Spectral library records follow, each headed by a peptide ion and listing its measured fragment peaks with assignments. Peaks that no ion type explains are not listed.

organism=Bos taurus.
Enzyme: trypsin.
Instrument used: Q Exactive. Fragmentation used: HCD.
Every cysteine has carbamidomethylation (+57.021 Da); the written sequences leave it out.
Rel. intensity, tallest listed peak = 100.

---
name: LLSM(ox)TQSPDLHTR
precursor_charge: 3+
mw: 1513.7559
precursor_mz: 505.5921
mzs: [175.119,199.180,227.175,263.659,276.167,369.700,413.226,518.762,519.263,526.310,527.768,612.804,635.800,636.301,641.339,644.804,645.306,738.388,825.420,953.491,1054.524]
intensities: [26,100,25,17,20,22,27,15,15,27,15,17,20,21,13,13,19,77,79,16,38]
ion: ["y1","a2","b2","y4 2+","y2","y6 2+","y3","y9-H2O 2+","y9-NH3 2+","y4","y9 2+","y11-CH4SO 2+","y11-H2O 2+","y11-H2O 2+ M+1","y5","y11 2+","y11 2+ M+1","y6","y7","y8","y9"]
P(correct): 99%

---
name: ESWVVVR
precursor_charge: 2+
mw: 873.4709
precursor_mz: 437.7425
mzs: [159.092,175.119,199.071,217.082,274.186,321.192,373.255,385.152,472.324,658.401]
intensities: [100,58,21,30,28,15,85,15,69,32]
ion: ["W immonium","y1","b2-H2O","b2","y2","y5-NH3 2+","y3","b3-H2O","y4","y5"]
P(correct): 99%

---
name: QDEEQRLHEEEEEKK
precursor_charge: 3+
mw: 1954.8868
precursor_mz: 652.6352
mzs: [147.113,244.094,275.208,510.234,571.608,646.633,646.963,727.868,767.834,768.320,792.385,832.340,832.837,841.346,848.404,856.905,882.398,896.398,896.884,914.422,920.419]
intensities: [17,4,11,4,3,53,100,4,4,11,5,10,17,8,4,7,4,8,14,12,4]
ion: ["y1","b2","y2","b8-NH3 2+","y13 3+","prec-H2O 3+","prec-NH3 3+","y11 2+","b12-H2O 2+","b6-H2O","y12 2+","b13-H2O 2+","b13-NH3 2+","b13 2+","y13-NH3 2+","y13 2+","b7-NH3","b14-H2O 2+","b14-NH3 2+","y14 2+","y7"]
P(correct): 99%